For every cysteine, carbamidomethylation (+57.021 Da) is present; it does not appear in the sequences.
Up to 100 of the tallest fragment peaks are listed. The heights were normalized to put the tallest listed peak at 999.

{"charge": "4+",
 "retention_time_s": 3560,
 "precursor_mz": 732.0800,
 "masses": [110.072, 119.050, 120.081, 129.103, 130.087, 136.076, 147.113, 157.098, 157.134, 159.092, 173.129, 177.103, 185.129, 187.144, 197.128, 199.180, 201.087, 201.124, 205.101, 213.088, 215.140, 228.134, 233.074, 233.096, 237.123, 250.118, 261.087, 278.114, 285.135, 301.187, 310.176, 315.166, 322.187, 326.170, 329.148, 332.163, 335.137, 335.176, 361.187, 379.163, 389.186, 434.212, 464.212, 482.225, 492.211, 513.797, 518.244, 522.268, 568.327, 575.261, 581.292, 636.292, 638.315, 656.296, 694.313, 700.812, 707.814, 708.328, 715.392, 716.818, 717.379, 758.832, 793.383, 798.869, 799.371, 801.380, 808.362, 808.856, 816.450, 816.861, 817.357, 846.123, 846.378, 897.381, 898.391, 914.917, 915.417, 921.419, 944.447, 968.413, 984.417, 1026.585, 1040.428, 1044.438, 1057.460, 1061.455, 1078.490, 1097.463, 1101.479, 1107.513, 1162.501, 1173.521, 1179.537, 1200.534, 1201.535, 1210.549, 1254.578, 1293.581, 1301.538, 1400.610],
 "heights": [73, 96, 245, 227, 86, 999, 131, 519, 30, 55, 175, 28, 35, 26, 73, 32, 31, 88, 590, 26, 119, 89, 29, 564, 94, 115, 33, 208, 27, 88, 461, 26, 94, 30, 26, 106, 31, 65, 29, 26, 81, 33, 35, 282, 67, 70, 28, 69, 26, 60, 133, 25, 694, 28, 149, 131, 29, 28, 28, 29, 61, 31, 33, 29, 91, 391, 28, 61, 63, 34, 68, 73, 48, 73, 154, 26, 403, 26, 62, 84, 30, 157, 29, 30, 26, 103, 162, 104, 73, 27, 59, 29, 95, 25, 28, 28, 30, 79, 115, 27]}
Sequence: TMVGFGPEDDHFVAELTYNYGVGDYK selected as M+1 - 90%
PTMs: none | Elemental formula: C133H186N30O43S | Bond coverage: 14 of 25 | Protein's organism: Homo sapiens
Ions assigned: [(110.072, "Imm-H"), (120.081, "Imm-F"), (129.103, "y1-H2O"), (130.087, "y1-NH3"), (136.076, "Imm-Y"), (147.113, "y1"), (157.098, "internal VG"), (187.144, "internal LT-CO"), (197.128, "internal LT-H2O"), (201.087, "internal AE"), (205.101, "a2"), (215.140, "internal LT"), (233.096, "b2"), (250.118, "internal YN-CO"), (278.114, "internal YN"), (285.135, "internal HF"), (310.176, "y2"), (329.148, "internal GVGD"), (332.163, "b3"), (335.137, "internal NYG"), (361.187, "internal VGFG"), (379.163, "internal TYN"), (389.186, "b4"), (464.212, "y4-H2O"), (482.225, "y4"), (518.244, "b5-H2O"), (575.261, "b6-H2O"), (581.292, "y5"), (638.315, "y6"), (707.814, "b13-H2O++"), (716.818, "b13++"), (801.380, "y7"), (816.861, "b15++"), (817.357, "b15++ 13C"), (898.391, "y8-NH3"), (914.917, "b17-H2O++"), (915.417, "y8"), (1061.455, "y9-NH3"), (1078.490, "y9"), (1162.501, "y10-NH3"), (1179.537, "y10")]

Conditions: In terms of species, the sample is from Homo sapiens. The digesting enzyme was trypsin. Fragmentation | HCD.